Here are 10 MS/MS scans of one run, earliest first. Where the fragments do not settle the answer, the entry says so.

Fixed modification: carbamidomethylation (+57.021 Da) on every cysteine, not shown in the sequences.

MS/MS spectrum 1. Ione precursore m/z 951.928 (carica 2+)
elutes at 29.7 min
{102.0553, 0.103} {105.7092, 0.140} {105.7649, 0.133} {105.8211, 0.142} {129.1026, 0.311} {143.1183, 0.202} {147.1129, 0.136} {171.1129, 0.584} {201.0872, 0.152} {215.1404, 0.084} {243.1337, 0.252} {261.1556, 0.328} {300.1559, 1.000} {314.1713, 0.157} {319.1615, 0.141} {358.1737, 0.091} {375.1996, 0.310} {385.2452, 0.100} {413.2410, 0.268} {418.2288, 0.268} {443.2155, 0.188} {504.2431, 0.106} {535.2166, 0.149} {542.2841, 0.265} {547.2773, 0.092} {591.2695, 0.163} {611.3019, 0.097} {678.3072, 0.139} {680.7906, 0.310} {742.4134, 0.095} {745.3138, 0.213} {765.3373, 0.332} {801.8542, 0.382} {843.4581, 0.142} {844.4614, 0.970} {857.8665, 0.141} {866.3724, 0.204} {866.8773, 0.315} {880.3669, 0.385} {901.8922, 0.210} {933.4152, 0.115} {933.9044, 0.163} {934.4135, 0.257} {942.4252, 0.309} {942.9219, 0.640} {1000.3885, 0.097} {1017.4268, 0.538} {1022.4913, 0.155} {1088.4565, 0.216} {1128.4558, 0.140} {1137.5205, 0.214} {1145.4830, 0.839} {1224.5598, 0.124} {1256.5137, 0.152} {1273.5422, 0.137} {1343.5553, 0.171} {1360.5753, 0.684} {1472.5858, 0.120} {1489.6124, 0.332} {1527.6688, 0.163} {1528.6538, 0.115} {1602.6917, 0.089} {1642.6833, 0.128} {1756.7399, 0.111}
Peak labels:
y1 +K	147.1129
y2 +N	261.1556
y3 +N	375.1996
y4 +E	504.2431
y5 +S	591.2695
y6 +S	678.3072
y7 +S	765.3373
y8 +D	880.3669
y9 +H	1017.4268
y10 +A	1088.4565
y11 +G	1145.4830
y12 +Q	1273.5422
y13 +S	1360.5753
y13^2+	680.7906
y14 +E	1489.6124
y14^2+	745.3138
y15 +L	1602.6917
y15^2+	801.8542
y16^2+ +E	866.3724
y17^2+ +A	901.8922
b2 +VA	171.1129
b3 +E	300.1559
b4 +L	413.2410
b5 +E	542.2841
b10	1022.4913
b11 +D	1137.5205
b12 +S	1224.5598
b15 +SSE	1527.6688
y1-18	129.1026
y3-17	358.1737
y9-17	1000.3885
y11-17	1128.4558
y12-17	1256.5137
y13-17	1343.5553
y14-17	1472.5858
y16-17^2+	857.8665
b6-18	611.3019
a2	143.1183
a4	385.2452
prec-18^2+	942.4252
prec-17^2+	942.9219
int. AE	201.0872
int. EL-28	215.1404
int. EL	243.1337
int. AEL	314.1713
int. AELE	443.2155
immonium E	102.0553
y16^2+ isotope	866.8773
Proposed sequence: VAELESQGAHDSSSENNK isolated at M+1
Confidence: almost certain
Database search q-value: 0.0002
Source protein: Homer scaffold protein 3 (HOMER3, A0A8V1AA25)
Residues: 240-257
Species: Gallus gallus

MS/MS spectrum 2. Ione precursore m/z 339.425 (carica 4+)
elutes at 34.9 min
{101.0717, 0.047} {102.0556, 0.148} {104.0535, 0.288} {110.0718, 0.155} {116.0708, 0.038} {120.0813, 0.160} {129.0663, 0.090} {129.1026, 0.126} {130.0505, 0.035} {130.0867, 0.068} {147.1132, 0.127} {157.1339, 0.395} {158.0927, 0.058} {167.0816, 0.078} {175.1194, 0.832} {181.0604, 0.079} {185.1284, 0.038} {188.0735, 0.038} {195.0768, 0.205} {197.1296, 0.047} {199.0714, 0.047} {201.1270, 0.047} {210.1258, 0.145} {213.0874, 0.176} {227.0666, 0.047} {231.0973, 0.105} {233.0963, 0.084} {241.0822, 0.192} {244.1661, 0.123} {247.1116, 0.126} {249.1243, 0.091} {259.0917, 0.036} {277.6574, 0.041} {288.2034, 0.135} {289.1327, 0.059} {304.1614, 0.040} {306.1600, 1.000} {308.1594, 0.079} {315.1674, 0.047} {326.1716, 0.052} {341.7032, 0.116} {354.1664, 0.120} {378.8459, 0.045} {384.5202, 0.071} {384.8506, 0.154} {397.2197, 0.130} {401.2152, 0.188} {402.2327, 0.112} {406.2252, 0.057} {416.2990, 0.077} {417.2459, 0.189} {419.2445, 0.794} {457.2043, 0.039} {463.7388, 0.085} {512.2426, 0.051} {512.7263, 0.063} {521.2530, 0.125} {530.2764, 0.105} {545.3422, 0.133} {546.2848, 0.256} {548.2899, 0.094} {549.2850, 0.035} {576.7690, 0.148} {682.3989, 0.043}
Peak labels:
y1 +K	147.1132
y3 +LR	416.2990
y4 +E	545.3422
y5 +H	682.3989
y5^2+	341.7032
y6^2+ +E	406.2252
y7^2+ +D	463.7388
y8^2+ +D	521.2530
b2 +AI	185.1284
y1-18	129.1026
y1-17	130.0867
y6-18^2+	397.2197
y8-18^2+	512.2426
y9-17^2+	576.7690
a2	157.1339
immonium Q	101.0717
immonium E	102.0556
immonium H	110.0718
Proposed sequence: AIQDDEHELRK isolated at M+1
Confidence: almost certain
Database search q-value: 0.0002

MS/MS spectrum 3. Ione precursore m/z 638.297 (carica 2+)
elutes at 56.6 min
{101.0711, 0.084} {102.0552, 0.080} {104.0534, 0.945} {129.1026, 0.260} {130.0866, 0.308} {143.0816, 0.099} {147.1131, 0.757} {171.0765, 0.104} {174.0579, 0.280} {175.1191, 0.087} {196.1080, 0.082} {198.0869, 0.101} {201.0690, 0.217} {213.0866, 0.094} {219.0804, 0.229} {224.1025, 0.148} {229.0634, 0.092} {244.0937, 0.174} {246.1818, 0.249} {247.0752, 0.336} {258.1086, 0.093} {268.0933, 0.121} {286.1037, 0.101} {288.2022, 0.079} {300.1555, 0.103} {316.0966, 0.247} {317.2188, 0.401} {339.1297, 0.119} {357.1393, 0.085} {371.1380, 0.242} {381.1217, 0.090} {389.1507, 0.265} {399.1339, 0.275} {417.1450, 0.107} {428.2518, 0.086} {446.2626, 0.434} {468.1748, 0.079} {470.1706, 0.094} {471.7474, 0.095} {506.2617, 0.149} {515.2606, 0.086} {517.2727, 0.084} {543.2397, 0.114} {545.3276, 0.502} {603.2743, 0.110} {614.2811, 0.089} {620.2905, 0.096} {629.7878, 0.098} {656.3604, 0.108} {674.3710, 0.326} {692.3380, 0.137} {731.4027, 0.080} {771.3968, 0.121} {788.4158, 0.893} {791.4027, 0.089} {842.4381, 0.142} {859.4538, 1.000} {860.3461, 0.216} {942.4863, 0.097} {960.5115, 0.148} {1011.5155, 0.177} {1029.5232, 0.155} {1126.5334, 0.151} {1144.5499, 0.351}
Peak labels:
y1 +K	147.1131
y2 +V	246.1818
y3 +A	317.2188
y4 +E	446.2626
y5 +V	545.3276
y6 +E	674.3710
y7 +N	788.4158
y8 +A	859.4538
y9 +T[Dehydrated]	942.4863
y9^2+	471.7474
y10 +S	1029.5232
y10^2+	515.2606
y11 +D	1144.5499
b2 +MD	247.0752
b4 +ST[Dehydrated]	417.1450
y1-18	129.1026
y1-17	130.0866
y4-18	428.2518
y6-18	656.3604
y7-17	771.3968
y10-18	1011.5155
y10-18^2+	506.2617
y11-18	1126.5334
b2-18	229.0634
b3-18	316.0966
b4-18	399.1339
b5-18	470.1706
a2	219.0804
a4	389.1507
prec-17^2+	629.7878
int. ST[Dehydrated]-28	143.0816
int. ST[Dehydrated]	171.0765
int. NE	244.0937
int. DST[Dehydrated]-18	268.0933
int. DST[Dehydrated]	286.1037
int. VEA	300.1555
int. DST[Dehydrated]A	357.1393
immonium E	102.0552
immonium M	104.0534
Proposed sequence: MDST[Dehydrated]ANEVEAVK
Confidence: about even
Other candidates: MDS[Dehydrated]TANEVEAVK (less likely)
The site of the modification is ambiguous.

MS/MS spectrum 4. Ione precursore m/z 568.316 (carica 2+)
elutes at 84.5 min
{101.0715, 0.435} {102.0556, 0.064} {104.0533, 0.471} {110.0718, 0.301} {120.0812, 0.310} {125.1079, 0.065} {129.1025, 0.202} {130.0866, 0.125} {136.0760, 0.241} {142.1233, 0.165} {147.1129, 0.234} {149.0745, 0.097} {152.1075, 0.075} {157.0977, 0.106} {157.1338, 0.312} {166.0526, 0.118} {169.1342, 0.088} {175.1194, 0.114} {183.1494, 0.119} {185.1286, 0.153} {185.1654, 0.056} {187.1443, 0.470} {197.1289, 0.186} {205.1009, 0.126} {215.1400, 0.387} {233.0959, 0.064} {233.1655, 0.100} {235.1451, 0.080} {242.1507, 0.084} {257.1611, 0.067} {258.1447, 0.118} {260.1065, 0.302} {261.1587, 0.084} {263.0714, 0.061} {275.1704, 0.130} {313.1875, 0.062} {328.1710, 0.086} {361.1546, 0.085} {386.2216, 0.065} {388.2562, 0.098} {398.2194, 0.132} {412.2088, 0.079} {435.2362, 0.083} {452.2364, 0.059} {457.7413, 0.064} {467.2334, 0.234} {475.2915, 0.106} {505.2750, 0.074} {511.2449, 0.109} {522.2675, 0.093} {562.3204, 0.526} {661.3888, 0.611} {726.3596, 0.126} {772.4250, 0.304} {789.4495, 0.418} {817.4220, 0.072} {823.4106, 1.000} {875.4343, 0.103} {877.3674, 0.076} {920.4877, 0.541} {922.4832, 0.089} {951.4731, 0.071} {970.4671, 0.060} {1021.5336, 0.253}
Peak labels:
y1 +K	147.1129
y2 +Q	275.1704
y3 +L	388.2562
y4 +S	475.2915
y5 +S	562.3204
y6 +V	661.3888
y7 +Q	789.4495
y8 +M	920.4877
y9 +T	1021.5336
b2 +LT	215.1400
y1-18	129.1025
y1-17	130.0866
y2-18	257.1611
y2-17	258.1447
y7-17	772.4250
y7-18^2+	386.2216
y8-17^2+	452.2364
b2-18	197.1289
b3-18	328.1710
a2	187.1443
int. TM-28	205.1009
int. TM	233.0959
int. LQ	242.1507
int. MQ	260.1065
int. TMQ	361.1546
immonium Q	101.0715
immonium M	104.0533
Proposed sequence: LTMQVSSLQK isolated at M+1
Confidence: almost certain
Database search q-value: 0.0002
Source protein: Protein DEK (DEK, A0A8V0Y1P8)
Residues: 63-72
Species: Gallus gallus

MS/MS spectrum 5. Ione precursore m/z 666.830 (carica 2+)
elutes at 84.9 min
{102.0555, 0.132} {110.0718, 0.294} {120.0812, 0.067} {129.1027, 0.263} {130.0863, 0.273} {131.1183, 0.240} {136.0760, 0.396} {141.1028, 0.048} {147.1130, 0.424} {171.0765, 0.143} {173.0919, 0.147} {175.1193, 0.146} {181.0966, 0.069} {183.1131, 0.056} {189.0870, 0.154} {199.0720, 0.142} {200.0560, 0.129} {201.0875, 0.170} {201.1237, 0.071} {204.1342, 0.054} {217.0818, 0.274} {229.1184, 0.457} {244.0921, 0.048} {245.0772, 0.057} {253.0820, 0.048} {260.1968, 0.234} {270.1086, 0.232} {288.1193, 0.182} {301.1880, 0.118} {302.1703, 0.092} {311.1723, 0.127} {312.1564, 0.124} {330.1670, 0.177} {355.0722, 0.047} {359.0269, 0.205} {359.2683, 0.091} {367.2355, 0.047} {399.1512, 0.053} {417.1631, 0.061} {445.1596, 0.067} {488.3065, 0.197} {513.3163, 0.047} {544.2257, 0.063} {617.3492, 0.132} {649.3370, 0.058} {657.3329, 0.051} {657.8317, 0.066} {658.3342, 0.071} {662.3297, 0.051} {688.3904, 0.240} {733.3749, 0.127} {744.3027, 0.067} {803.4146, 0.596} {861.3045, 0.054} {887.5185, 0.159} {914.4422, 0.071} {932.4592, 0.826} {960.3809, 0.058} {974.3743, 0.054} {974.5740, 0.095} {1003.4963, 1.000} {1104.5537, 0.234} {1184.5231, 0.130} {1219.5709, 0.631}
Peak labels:
y1 +K	147.1130
y2 +I	260.1968
y3 +V	359.2683
y4 +E	488.3065
y5 +E	617.3492
y6 +A	688.3904
y7 +D	803.4146
y8 +E	932.4592
y9 +A	1003.4963
y10 +T	1104.5537
y11 +N[Deamidated]	1219.5709
b2 +LN[Deamidated]	229.1184
b3 +T	330.1670
y1-18	129.1027
y1-17	130.0863
y8-18	914.4422
b3-18	312.1564
a2	201.1237
a3	302.1703
prec-18^2+	657.8317
int. TA	173.0919
int. N[Deamidated]T-28	189.0870
int. N[Deamidated]T-18	199.0720
int. AE	201.0875
int. N[Deamidated]T	217.0818
int. ED	245.0772
int. N[Deamidated]TA-18	270.1086
int. N[Deamidated]TA	288.1193
int. N[Deamidated]TAE	417.1631
int. EDAE	445.1596
immonium E	102.0555
prec-18^2+ isotope	658.3342
Proposed sequence: LN[Deamidated]TAEDAEEVIK
Confidence: almost certain
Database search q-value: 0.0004

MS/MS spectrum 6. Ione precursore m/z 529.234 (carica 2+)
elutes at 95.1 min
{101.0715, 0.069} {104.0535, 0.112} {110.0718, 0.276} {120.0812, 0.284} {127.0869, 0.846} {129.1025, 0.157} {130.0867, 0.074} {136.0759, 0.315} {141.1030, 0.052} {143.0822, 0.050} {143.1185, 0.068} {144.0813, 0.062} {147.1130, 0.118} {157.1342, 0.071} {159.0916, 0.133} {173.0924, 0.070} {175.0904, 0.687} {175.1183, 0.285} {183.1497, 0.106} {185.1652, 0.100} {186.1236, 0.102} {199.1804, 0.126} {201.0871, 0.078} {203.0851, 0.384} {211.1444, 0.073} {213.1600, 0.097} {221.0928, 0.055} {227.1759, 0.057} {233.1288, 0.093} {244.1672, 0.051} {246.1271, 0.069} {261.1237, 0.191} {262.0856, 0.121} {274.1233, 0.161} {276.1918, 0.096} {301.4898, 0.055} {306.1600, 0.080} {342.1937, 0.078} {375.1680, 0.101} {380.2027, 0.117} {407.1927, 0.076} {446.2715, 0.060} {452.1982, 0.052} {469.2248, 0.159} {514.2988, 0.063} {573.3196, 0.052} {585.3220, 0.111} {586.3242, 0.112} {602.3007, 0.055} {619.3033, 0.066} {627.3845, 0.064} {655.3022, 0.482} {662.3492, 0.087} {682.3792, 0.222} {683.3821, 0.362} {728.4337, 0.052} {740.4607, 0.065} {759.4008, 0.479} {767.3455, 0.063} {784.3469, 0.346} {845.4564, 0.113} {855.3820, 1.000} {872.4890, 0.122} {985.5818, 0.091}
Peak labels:
y1 +R	175.1183
y2 +M	306.1600
y3 +Y	469.2248
y4 +W	655.3022
y5 +E	784.3469
y6 +A	855.3820
b2 +AM	203.0851
b3 +A	274.1233
y3-17	452.1982
a2	175.0904
a3	246.1271
int. AE-28	173.0924
int. AE	201.0871
immonium M	104.0535
immonium Y	136.0759
immonium W	159.0916
Proposed sequence: AMAEWYMR
Confidence: almost certain
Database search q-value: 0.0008

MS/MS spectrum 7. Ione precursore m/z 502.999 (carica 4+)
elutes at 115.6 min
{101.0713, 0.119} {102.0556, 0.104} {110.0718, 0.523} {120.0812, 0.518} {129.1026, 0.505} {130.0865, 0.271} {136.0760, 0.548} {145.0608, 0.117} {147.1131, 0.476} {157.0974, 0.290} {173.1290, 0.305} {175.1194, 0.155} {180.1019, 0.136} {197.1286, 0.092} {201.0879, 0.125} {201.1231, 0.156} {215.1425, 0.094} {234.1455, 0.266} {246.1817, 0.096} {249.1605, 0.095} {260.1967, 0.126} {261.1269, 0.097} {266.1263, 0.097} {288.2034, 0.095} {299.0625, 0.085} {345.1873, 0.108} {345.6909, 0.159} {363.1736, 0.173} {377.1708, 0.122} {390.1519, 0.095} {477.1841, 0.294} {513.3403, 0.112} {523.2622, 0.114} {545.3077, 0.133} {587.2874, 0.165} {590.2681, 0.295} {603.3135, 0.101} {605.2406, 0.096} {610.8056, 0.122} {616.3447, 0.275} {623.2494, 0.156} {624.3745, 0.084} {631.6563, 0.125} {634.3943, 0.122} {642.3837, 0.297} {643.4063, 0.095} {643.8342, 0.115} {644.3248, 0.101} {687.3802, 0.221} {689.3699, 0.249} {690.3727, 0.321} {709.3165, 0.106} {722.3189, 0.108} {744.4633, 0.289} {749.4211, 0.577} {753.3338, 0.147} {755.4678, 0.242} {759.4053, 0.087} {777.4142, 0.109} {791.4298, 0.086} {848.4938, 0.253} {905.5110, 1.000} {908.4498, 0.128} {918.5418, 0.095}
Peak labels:
y1 +K	147.1131
y2 +S	234.1455
y7	777.4142
y8 +M	908.4498
y9^2+ +H	523.2622
y11^2+ +GA	587.2874
y12^2+ +L	643.8342
y20^3+	631.6563
b8	623.2494
b9 +V	722.3189
b16^2+	709.3165
y1-18	129.1026
y1-17	130.0865
y7-18	759.4053
b6-18	477.1841
b8-18	605.2406
a2	145.0608
int. GAH	266.1263
immonium E	102.0556
immonium H	110.0718
immonium F	120.0812
Proposed sequence: N[Deamidated]GGAHGAGVLGAHMEGPFISK isolated at M+1
Confidence: highly likely
Source protein: N-acetylglucosamine-6-phosphate deacetylase (AMDHD2, F1P5J8)
Residues: 129-149
Species: Gallus gallus

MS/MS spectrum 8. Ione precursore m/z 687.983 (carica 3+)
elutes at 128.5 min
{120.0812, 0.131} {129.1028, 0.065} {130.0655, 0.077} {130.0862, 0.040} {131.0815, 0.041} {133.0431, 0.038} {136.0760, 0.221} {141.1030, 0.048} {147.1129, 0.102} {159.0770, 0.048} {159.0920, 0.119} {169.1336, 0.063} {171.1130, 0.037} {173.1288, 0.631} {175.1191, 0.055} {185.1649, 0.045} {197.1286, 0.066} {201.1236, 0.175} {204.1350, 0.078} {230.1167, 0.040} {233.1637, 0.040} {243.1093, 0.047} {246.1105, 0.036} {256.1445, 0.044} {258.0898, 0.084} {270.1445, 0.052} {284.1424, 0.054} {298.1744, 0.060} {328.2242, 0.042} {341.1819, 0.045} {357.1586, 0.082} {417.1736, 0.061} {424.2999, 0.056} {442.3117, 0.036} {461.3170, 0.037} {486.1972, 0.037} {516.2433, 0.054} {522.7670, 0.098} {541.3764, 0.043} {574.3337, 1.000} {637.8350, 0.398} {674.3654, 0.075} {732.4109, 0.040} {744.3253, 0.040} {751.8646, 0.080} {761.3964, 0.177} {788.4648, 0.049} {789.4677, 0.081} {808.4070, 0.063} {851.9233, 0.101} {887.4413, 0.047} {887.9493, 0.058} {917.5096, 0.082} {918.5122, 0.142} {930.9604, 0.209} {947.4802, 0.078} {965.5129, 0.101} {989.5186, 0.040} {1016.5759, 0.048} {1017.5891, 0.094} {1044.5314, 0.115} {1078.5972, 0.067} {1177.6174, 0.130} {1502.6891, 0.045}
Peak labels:
y1 +K	147.1129
y2 +G	204.1350
y6	674.3654
y7 +S	761.3964
y8 +W	947.4802
y9 +P	1044.5314
y9^2+	522.7670
b4	417.1736
b5 +V	516.2433
b7 +NN	744.3253
y1-18	129.1028
y1-17	130.0862
immonium W	159.0920
Proposed sequence: SSNQVNNASDPWSGWNIGK isolated at M+1
Confidence: about even
Other candidates: SSNQVNN[Deamidated]ASDPWSGWNIGK (less likely); SSNQVN[Deamidated]NASDPWSGWNIGK (less likely)
Either deamidation, or the instrument picked a heavier isotope.
Source protein: Sorting nexin (SNX9, A0A8V0XPM1)
Residues: 110-128
Species: Gallus gallus

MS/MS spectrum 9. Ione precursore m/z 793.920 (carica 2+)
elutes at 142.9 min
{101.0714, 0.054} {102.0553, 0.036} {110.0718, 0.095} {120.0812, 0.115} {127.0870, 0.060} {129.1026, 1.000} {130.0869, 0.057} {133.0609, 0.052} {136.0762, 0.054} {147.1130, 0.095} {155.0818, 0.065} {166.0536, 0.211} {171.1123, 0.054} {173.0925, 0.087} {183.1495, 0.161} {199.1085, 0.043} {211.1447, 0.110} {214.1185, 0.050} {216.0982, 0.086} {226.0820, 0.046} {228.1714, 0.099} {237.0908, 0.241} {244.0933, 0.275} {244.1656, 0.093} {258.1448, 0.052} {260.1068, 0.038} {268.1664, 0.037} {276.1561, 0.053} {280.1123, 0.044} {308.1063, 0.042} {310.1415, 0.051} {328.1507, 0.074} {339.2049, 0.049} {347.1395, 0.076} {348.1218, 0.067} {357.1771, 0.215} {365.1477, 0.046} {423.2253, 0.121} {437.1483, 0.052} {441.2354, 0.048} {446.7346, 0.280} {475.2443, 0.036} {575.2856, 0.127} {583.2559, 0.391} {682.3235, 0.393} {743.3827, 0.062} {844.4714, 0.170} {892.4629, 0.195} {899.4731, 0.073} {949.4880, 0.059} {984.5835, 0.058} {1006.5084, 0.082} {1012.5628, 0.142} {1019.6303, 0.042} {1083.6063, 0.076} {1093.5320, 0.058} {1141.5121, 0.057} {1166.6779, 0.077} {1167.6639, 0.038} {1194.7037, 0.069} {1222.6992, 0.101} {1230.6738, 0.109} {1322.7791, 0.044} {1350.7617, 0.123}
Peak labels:
y1 +M[Oxidation]	166.0536
y2 +A	237.0908
y3 +Q	365.1477
y7	743.3827
y8 +R	899.4731
y10 +AL	1083.6063
y11 +F	1230.6738
b2 +NE	244.0933
b3 +L	357.1771
b5 +FA	575.2856
b7 +LR	844.4714
b9 +PA	1012.5628
b11 +PI	1222.6992
b12 +Q	1350.7617
y2-64	173.0925
y3-18	347.1395
y3-17	348.1218
y11-64	1166.6779
b2-18	226.0820
a2	216.0982
a11	1194.7037
int. PIQ	339.2049
immonium Q	101.0714
immonium E	102.0553
immonium F	120.0812
Proposed sequence: NELFALRPAPIQAM[Oxidation]
Confidence: almost certain
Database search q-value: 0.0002

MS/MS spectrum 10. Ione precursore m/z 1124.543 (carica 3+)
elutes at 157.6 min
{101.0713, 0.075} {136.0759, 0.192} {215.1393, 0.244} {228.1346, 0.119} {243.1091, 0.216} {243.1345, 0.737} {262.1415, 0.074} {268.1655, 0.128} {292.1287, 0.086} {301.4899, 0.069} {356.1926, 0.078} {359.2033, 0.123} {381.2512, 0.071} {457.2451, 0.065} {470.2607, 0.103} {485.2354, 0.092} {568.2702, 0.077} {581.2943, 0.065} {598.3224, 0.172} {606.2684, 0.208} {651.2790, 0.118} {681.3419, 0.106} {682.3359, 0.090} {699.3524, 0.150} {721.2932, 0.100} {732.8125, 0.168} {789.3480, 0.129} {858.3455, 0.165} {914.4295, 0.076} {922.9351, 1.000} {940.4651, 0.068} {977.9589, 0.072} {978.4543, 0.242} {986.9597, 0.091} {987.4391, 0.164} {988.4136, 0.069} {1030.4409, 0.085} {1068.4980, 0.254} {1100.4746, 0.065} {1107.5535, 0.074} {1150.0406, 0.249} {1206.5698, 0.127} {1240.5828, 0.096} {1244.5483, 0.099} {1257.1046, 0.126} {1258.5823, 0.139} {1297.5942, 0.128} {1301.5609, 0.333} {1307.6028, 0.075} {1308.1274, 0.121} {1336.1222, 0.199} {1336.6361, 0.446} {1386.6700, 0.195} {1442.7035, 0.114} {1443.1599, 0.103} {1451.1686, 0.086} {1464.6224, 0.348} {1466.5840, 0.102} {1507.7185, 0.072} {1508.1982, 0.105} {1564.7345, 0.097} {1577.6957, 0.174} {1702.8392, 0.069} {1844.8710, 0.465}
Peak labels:
y3 +PSR	359.2033
y5 +CS	606.2684
y6 +D	721.2932
y7 +H	858.3455
y9 +LE	1100.4746
y11 +GS	1244.5483
y12 +G	1301.5609
y12^2+	651.2790
y13 +Y	1464.6224
y13^2+	732.8125
y14 +L	1577.6957
y14^2+	789.3480
y17 +PGL	1844.8710
y17^2+	922.9351
y18^2+ +Q	986.9597
y19^2+ +Y	1068.4980
y20^2+ +Y	1150.0406
y21^2+ +L	1206.5698
y22^2+ +T	1257.1046
y23^2+ +T	1307.6028
y24^2+ +G	1336.1222
y25^2+ +T	1386.6700
y27^2+ +NQ	1507.7185
b2 +IE	243.1345
b4 +IN	470.2607
b5 +Q	598.3224
y17-17^2+	914.4295
y18-18^2+	977.9589
y18-17^2+	978.4543
b5-17	581.2943
b6-17	682.3359
b9-18	940.4651
a2	215.1393
int. IN	228.1346
int. NQ	243.1091
int. PGL	268.1655
int. YQ	292.1287
int. INQ	356.1926
int. PGLL	381.2512
int. EINQ	485.2354
immonium Q	101.0713
immonium Y	136.0759
Proposed sequence: IEINQTGTTLYYQPGLLYGGSLEHDCSPSR isolated at M+2
Confidence: almost certain
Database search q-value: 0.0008
Source protein: RNA 3'-terminal phosphate cyclase-like protein (RCL1, A0A8V0YA32)
Residues: 65-94
Species: Gallus gallus

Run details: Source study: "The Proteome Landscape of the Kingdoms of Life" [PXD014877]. The enzyme used for digestion was trypsin. How were the spectra acquired? On Q Exactive, using HCD.